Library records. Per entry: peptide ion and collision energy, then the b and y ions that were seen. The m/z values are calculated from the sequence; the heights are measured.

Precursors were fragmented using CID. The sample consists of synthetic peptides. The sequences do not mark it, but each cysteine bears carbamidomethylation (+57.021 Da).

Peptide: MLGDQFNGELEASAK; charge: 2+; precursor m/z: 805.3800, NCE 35
245.132 ... 15 = b2
302.153 ... 7 = b3
305.182 ... 17 = y3
374.198 ... 10 = y7(2+)
376.219 ... 32 = y4
417.180 ... 29 = b4
505.262 ... 27 = y5
533.264 ... 1 = y10(2+)
545.239 ... 29 = b5
597.293 ... 6 = y11(2+)
618.346 ... 56 = y6
654.807 ... 7 = y12(2+)
683.318 ... 35 = y13(2+)
692.307 ... 43 = b6
739.860 ... 38 = y14(2+)
747.388 ... 16 = y7
863.372 ... 5 = b8
918.453 ... 100 = y9
992.414 ... 9 = b9
1065.521 ... 94 = y10
1105.498 ... 14 = b10
1193.580 ... 43 = y11
1234.541 ... 21 = b11
1305.578 ... 16 = b12
1308.607 ... 17 = y12
1365.628 ... 63 = y13
1392.610 ... 10 = b13
1463.647 ... 5 = b14

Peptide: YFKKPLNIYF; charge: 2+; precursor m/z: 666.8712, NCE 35
311.139 ... 33 = b2
329.150 ... 57 = y2
389.237 ... 3 = b6(2+)
439.234 ... 11 = b3
442.234 ... 2 = y3
446.258 ... 2 = b7(2+)
502.800 ... 37 = b8(2+)
511.805 ... 24 = y8(2+)
556.277 ... 3 = y4
567.329 ... 23 = b4
584.332 ... 97 = b9(2+)
585.340 ... 51 = y9(2+)
669.361 ... 1 = y5
766.413 ... 27 = y6
777.466 ... 13 = b6
891.509 ... 20 = b7
894.508 ... 38 = y7
1004.593 ... 100 = b8
1022.603 ... 41 = y8
1167.656 ... 5 = b9
1169.672 ... 2 = y9

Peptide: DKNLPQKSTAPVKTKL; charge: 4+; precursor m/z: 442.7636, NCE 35
130.602 ... 1 = y2(2+)
132.102 ... 2 = y1
181.126 ... 1 = y3(2+)
229.158 ... 2 = y6(3+)
244.129 ... 11 = b2
245.173 ... 6 = y4(2+)
252.837 ... 2 = y7(3+)
260.197 ... 4 = y2
275.492 ... 2 = b7(3+)
284.658 ... 2 = b5(2+)
286.520 ... 3 = y8(3+)
315.531 ... 1 = y9(3+)
338.186 ... 3 = b9(3+)
343.234 ... 76 = y6(2+)
348.687 ... 5 = b6(2+)
358.172 ... 19 = b3
358.229 ... 19 = y10(3+)
361.245 ... 20 = y3
378.753 ... 10 = y7(2+)
394.216 ... 4 = b11(3+)
400.915 ... 3 = y11(3+)
412.735 ... 7 = b7(2+)
427.238 ... 26 = b12(3+)
433.266 ... 33 = y12(3+)
456.251 ... 3 = b8(2+)
469.937 ... 2 = b13(3+)
471.256 ... 72 = b4
472.792 ... 40 = y9(2+)
489.340 ... 47 = y4
503.619 ... 28 = b14(3+)
506.775 ... 13 = b9(2+)
508.975 ... 100 = y14(3+)
536.840 ... 48 = y10(2+)
542.293 ... 68 = b10(2+)
546.318 ... 74 = b15(3+)
551.673 ... 9 = y15(3+)
568.309 ... 5 = b5
588.408 ... 14 = y5
590.820 ... 4 = b11(2+)
600.869 ... 3 = y11(2+)
640.354 ... 16 = b12(2+)
649.396 ... 86 = y12(2+)
685.461 ... 31 = y6
696.367 ... 11 = b6
704.401 ... 4 = b13(2+)
754.925 ... 3 = b14(2+)
756.498 ... 5 = y7
762.959 ... 1 = y14(2+)
824.462 ... 3 = b7
857.545 ... 2 = y8
911.495 ... 1 = b8
944.578 ... 3 = y9
1012.542 ... 1 = b9
1072.672 ... 1 = y10
1083.579 ... 1 = b10
1279.700 ... 1 = b12

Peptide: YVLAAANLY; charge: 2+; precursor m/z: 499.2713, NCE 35
182.081 ... 63 = y1
263.139 ... 10 = b2
295.165 ... 11 = y2
376.223 ... 10 = b3
409.208 ... 88 = y3
447.260 ... 42 = b4
480.245 ... 58 = y4
518.297 ... 69 = b5
551.282 ... 66 = y5
589.334 ... 51 = b6
622.320 ... 10 = y6
703.377 ... 22 = b7
735.404 ... 7 = y7
816.461 ... 100 = b8
834.472 ... 2 = y8

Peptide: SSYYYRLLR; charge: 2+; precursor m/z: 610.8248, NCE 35
175.071 ... 12 = b2
175.119 ... 12 = y1
279.198 ... 1 = y4(2+)
288.203 ... 9 = y2
338.135 ... 9 = b3
360.729 ... 3 = y5(2+)
401.287 ... 26 = y3
410.685 ... 2 = b6(2+)
442.261 ... 11 = y6(2+)
467.227 ... 1 = b7(2+)
501.198 ... 7 = b4
523.769 ... 35 = b8(2+)
523.793 ... 35 = y7(2+)
557.388 ... 11 = y4
567.309 ... 12 = y8(2+)
664.261 ... 22 = b5
720.452 ... 10 = y5
820.362 ... 20 = b6
883.515 ... 6 = y6
933.446 ... 19 = b7
1046.531 ... 100 = b8
1046.578 ... 100 = y7

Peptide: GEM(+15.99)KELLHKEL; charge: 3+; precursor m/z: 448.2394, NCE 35
132.102 ... 3 = y1
187.071 ... 16 = b2
195.123 ... 1 = y3(2+)
231.604 ... 1 = b4(2+)
261.145 ... 100 = y2
263.653 ... 30 = y4(2+)
296.126 ... 2 = b5(2+)
320.195 ... 19 = y5(2+)
334.107 ... 11 = b3
352.668 ... 9 = b6(2+)
376.737 ... 44 = y6(2+)
389.239 ... 25 = y3
409.210 ... 18 = b7(2+)
441.258 ... 4 = y7(2+)
462.202 ... 5 = b4
477.739 ... 4 = b8(2+)
505.306 ... 24 = y8(2+)
526.298 ... 65 = y4
541.787 ... 23 = b9(2+)
578.823 ... 99 = y9(2+)
591.244 ... 15 = b5
606.308 ... 40 = b10(2+)
639.382 ... 13 = y5
643.345 ... 1 = y10(2+)
704.328 ... 26 = b6
752.466 ... 2 = y6
817.412 ... 8 = b7
881.509 ... 2 = y7
954.471 ... 2 = b8
1082.566 ... 1 = b9

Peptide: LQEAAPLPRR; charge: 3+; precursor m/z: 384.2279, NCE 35
166.114 ... 1 = y2(2+)
175.119 ... 1 = y1
214.640 ... 1 = y3(2+)
242.150 ... 28 = b2
271.182 ... 1 = y4(2+)
319.708 ... 3 = y5(2+)
331.220 ... 1 = y2
355.227 ... 4 = y6(2+)
371.193 ... 4 = b3
390.746 ... 11 = y7(2+)
428.273 ... 2 = y3
442.230 ... 1 = b4
455.267 ... 100 = y8(2+)
488.782 ... 1 = b9(2+)
513.267 ... 1 = b5
519.296 ... 11 = y9(2+)
541.357 ... 1 = y4
610.320 ... 1 = b6
638.410 ... 1 = y5
709.447 ... 1 = y6
723.404 ... 1 = b7